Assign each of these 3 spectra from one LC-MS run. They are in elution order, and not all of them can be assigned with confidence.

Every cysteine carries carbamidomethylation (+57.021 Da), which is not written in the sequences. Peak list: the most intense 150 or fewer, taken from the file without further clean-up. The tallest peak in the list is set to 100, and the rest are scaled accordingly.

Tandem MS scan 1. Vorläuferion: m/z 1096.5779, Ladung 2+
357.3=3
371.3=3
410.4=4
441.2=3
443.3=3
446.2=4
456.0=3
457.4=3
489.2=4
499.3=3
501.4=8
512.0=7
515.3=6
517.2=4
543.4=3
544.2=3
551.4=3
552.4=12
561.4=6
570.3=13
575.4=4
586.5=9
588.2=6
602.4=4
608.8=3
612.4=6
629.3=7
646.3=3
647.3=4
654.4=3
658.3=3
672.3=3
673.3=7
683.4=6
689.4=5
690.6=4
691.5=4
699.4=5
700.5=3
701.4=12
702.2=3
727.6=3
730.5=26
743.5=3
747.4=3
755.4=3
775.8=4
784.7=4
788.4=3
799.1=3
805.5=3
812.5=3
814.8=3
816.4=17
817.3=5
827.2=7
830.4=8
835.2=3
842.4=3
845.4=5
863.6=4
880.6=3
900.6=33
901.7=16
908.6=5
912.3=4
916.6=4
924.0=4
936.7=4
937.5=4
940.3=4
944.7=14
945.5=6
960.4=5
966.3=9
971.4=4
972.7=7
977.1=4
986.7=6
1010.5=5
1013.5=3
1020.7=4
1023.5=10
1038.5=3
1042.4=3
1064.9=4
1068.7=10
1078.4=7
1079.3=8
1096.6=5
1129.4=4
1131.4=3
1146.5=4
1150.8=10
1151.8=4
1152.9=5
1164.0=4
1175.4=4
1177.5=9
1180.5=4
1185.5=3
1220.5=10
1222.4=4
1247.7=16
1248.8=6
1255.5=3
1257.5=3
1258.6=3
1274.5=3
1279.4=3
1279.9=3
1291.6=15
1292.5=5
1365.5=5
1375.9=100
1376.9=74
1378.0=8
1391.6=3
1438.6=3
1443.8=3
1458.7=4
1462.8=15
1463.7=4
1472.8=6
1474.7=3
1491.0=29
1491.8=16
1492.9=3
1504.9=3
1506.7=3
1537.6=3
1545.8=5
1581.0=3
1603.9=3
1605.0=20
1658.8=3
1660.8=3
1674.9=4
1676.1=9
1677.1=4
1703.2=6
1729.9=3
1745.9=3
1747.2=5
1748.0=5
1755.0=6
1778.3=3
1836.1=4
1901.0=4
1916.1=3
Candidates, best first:
#1 GMSAVAALDPQ(deam)SFADTGALLKK | 65%
#2 GMSAVAALDPQSFADTGALLKK via the M+1 peak | 25%
Assignments under the best match: 371.3 y3-NH3+; 446.2 b5+; 499.3 b6-H2O+; 501.4 y4+; 517.2 b6+; 570.3 b7-H2O+; 588.2 b7+; 701.4 b8+; 730.5 y7+; 816.4 b9+; 817.3 b9+ isotope; 916.6 y9+; 1023.5 b21++; 1150.8 y11+; 1151.8 y11+ isotope; 1376.9 y13+; 1378.0 y13+ isotope; 1462.8 b15+; 1463.7 b15+ isotope; 1545.8 b16-H2O+; 1603.9 b17-NH3+; 1605.0 y15+; 1674.9 b18-NH3+; 1676.1 y16+; 1677.1 y16+ isotope; 1747.2 y17+; 1748.0 y17+ isotope; 1901.0 b20-NH3+

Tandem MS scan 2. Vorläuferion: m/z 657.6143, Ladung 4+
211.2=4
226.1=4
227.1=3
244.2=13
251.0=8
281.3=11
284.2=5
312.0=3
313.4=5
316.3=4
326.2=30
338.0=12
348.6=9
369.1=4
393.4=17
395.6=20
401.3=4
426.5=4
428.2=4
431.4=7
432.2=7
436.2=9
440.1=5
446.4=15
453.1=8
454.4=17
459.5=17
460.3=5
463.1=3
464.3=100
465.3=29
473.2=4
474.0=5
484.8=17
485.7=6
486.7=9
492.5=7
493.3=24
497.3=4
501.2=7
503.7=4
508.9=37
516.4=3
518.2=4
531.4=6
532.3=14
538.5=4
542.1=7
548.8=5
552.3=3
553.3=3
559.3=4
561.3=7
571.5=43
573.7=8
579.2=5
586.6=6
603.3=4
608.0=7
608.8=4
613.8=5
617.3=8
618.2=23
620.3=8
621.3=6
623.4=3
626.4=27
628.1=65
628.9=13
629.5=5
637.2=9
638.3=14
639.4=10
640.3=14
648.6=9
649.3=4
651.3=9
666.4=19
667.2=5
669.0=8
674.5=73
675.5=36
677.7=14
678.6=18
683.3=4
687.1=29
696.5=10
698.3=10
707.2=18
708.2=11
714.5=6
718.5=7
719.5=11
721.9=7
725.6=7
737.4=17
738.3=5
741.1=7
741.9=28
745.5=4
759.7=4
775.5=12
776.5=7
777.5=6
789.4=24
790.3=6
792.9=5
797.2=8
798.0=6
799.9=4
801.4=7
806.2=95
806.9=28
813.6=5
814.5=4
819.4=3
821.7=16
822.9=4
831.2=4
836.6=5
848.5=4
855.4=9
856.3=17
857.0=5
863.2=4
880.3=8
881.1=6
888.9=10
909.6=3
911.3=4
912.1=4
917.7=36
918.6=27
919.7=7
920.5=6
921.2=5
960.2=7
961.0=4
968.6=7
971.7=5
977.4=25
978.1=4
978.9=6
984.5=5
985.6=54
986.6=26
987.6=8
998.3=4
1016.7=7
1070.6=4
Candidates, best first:
#1 HLAAAPIDQVEQVLRPLGFWHTK via the M+1 peak | 98%
PTMs: none
Intensity explained: 49%
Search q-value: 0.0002
Assignments: 281.3 b6++; 338.0 b7++; 393.4 b4+; 395.6 b8++; 459.5 b9++; 464.3 b5+; 465.3 b5+ isotope; 508.9 b10++; 561.3 b6+; 571.5 y4+ or y9++; 573.7 b11++; 628.1 y10++; 637.2 b12++ or b18+++; 674.5 b7+; 675.5 b7+ isotope; 677.7 y11++; 687.1 b13++; 718.5 y5+; 775.5 y6+; 776.5 y6+ isotope; 789.4 b8+; 790.3 b8+ isotope; 806.2 y13++; 821.7 b15++; 855.4 y14++; 917.7 b9+; 918.6 b9+ isotope; 977.4 y16++; 985.6 y8+; 986.6 y8+ isotope; 1016.7 b10+

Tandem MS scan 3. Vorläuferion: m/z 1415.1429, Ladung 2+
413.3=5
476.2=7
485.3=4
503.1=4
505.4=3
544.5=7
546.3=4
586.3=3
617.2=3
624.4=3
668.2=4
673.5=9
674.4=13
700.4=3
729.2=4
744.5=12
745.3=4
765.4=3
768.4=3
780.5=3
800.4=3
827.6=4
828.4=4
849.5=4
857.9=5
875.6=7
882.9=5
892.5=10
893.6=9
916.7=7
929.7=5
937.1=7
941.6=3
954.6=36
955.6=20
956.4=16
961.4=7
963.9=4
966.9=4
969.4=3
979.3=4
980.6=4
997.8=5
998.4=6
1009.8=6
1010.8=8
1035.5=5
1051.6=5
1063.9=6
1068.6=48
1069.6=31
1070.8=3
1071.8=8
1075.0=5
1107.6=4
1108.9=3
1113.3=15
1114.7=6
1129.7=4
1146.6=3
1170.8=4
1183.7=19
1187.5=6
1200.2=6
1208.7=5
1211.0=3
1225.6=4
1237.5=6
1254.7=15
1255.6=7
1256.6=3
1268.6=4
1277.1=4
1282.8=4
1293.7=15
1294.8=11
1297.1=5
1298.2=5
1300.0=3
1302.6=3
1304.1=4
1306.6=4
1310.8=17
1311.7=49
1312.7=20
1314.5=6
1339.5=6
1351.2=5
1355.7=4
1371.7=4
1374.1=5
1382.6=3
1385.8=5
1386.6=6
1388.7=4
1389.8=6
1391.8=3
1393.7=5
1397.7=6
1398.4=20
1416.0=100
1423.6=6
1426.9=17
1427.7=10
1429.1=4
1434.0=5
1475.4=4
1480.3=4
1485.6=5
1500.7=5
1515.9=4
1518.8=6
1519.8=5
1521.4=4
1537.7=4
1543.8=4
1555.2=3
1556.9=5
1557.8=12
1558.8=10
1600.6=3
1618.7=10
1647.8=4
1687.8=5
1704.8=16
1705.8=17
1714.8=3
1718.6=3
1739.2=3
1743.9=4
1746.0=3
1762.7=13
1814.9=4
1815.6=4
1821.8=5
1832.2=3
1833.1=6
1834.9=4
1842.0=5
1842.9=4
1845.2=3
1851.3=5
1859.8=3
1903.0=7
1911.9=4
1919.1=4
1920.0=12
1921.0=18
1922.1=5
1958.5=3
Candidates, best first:
#1 EFFGTSQLSQFMDQN(deam)NPLAEMTHR | 75%
#2 EFFGTSQLSQFMDQNN(deam)PLAEMTHR | 10%
#3 anything else | 15%
Assignments under the best match: 413.3 y3+; 544.5 y4+; 673.5 y5+; 744.5 y6+; 745.3 y6+ isotope; 780.5 b7-NH3+; 892.5 b8-H2O+; 954.6 y8+; 955.6 y8+ isotope; 980.6 b9-NH3+; 1051.6 y9-NH3+; 1068.6 y9+; 1069.6 y9+ isotope; 1107.6 b10-H2O+; 1183.7 y10+; 1254.7 b11-H2O+; 1293.7 y11-H2O+; 1294.8 y11-H2O+ isotope; 1311.7 y11+; 1312.7 y11+ isotope; 1385.8 b12-H2O+; 1386.6 b12-NH3+; 1426.9 y12+; 1500.7 b13-H2O+; 1518.8 b13+; 1519.8 b13+ isotope; 1557.8 y13+; 1558.8 y13+ isotope; 1687.8 y14-NH3+; 1704.8 y14+; 1705.8 y14+ isotope; 1743.9 b15-H2O+; 1814.9 y15-H2O+; 1920.0 y16+

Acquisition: The sample originates from Cutibacterium granulosum DSM 20700. The peptides result from digestion with trypsin. Instrument used: Orbitrap Fusion Lumos. Fragmentation used: CID. Fragments were measured at unit resolution, so match them within 0.5 m/z.